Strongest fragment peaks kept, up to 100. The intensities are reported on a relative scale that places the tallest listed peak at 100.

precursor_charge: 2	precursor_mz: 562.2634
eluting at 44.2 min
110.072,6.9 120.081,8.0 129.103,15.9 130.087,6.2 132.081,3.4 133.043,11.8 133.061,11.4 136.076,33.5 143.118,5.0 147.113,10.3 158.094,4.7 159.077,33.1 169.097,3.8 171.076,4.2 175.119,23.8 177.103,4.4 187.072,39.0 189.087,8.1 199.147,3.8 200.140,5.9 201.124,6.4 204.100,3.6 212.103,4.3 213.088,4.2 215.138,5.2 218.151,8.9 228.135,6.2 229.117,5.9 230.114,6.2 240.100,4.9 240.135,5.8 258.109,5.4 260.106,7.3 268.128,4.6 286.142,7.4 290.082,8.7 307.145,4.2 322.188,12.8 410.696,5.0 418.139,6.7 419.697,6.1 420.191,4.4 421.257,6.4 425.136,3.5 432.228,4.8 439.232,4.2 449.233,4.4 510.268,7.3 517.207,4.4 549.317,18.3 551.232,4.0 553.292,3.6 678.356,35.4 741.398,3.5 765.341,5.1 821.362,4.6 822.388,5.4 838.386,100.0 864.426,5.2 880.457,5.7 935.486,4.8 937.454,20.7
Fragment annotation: y_1 = 175.119; y_2 = 322.188; y_3 = 421.257; y_4 = 549.317; y_5 = 678.356; y_6 = 838.386; y_6(2+) = 419.697; y_7 = 937.454; b_2 = 187.072; b_3 = 286.142; y_1-17 = 158.094; y_6-17 = 821.362; y_6-18(2+) = 410.696; b_3-18 = 268.128; a_2 = 159.077; internal-QV-28 = 200.140; internal-QV = 228.135; internal-EQ-28 = 230.114; internal-EQ-18 = 240.100; internal-EQ = 258.109; internal-VC[Carbamidomethyl] = 260.106; internal-C[Carbamidomethyl]E = 290.082; internal-C[Carbamidomethyl]EQ = 418.139; internal-VC[Carbamidomethyl]EQ = 517.207; imm(F) = 120.081; imm(C(cam)) = 133.043
Rank 1: DAVC[Carbamidomethyl]EQVFR [very strong]
Mods: carbamidomethylation on C4; Calculated mass: 1122.5128 Da; Cleavages seen: 7 of 8; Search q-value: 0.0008; Protein match: Retinol-binding protein 5 (RBP5, P82980); Location: 124-132; Species: Homo sapiens

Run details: The sample is from Homo sapiens. Sample conditions: material: laser-microdissected kidney biopsy tissue (FFPE); clinical group: idiopathic nephrotic syndrome. For digestion, trypsin was used. Setup: Orbitrap Exploris 480, HCD.